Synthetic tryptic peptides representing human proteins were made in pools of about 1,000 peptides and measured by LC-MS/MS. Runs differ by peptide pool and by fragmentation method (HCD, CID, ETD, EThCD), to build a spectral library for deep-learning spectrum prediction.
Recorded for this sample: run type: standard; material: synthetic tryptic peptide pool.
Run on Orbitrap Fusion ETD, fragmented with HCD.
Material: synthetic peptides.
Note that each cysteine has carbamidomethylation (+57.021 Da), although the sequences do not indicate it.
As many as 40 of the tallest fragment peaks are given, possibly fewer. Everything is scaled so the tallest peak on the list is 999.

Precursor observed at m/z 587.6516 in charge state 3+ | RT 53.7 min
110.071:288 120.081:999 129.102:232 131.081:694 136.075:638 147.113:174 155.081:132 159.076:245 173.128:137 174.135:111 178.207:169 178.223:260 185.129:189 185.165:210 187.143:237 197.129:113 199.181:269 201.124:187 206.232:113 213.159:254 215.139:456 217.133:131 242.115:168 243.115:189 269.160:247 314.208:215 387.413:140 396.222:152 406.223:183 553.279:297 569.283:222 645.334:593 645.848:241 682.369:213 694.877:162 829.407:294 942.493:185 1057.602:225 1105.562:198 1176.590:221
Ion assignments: y_2 +HL = 269.160, y_3 +H = 406.223, y_4 +Y = 569.283, y_5 +L = 682.369, y_6 +M[+15.9949] = 829.407, y_7 +L = 942.493, y_8 +Y = 1105.562, y_8^2+ = 553.279, y_9 +A = 1176.590, y_10^2+ +L = 645.334, y_11^2+ +V = 694.877, b_2 +SA = 159.076, b_3-18 = 242.115, a_2 = 131.081, int. LA = 185.129, int. LV-28 = 185.165, int. TL-28 = 187.143, int. TL-18 = 197.129, int. LV = 213.159, int. TL = 215.139, int. TLV = 314.208, H immonium = 110.071, Y immonium = 136.075
First choice: SATLVLAYLM[+15.9949]LYHHL
Chance of being right: 99%
Chemical formula: C83H129N19O21S
Calculated monoisotopic mass: 1759.9331 Da
Precursor mass error: -0.1 ppm
Explained intensity: 63%
Backbone bonds with an ion: 11 of 14
Measured neutral mass: 1759.933 Da
Residues whose order the peaks leave open: S1-A2, T3-L4, H14-L15